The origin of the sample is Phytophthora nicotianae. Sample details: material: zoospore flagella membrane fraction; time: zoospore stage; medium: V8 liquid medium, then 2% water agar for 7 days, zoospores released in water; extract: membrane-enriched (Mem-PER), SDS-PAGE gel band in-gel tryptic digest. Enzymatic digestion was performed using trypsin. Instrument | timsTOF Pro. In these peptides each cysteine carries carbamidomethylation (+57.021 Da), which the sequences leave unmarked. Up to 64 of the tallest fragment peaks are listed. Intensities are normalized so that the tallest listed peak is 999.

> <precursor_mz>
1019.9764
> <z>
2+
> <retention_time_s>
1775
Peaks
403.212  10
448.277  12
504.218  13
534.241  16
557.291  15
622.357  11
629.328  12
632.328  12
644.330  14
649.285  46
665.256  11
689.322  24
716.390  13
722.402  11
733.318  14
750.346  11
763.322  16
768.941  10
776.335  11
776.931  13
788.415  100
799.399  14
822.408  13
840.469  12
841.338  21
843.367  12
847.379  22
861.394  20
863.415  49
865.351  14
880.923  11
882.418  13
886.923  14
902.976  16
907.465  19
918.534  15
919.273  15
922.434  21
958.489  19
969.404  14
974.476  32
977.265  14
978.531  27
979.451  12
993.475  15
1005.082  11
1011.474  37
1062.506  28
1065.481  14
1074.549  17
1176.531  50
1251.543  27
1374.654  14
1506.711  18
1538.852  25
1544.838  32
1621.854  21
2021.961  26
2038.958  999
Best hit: LSDAFDTLDSGEPNESTLK - 90%
Elemental formula: C86H135N21O36; Precursor error: +0.2 ppm; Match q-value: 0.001; Protein: ATP-binding Cassette (ABC) Superfamily (AM587_10008440, W2JD00); Observed mass: 2037.938 Da
Fragment annotation: y4 at 448.28; b6 at 649.29; y7 at 788.42; b8 at 863.42; y9 at 974.48; precursor-NH3++ at 1011.47; b10 at 1065.48; y11 at 1176.53; b12 at 1251.54; precursor at 2038.96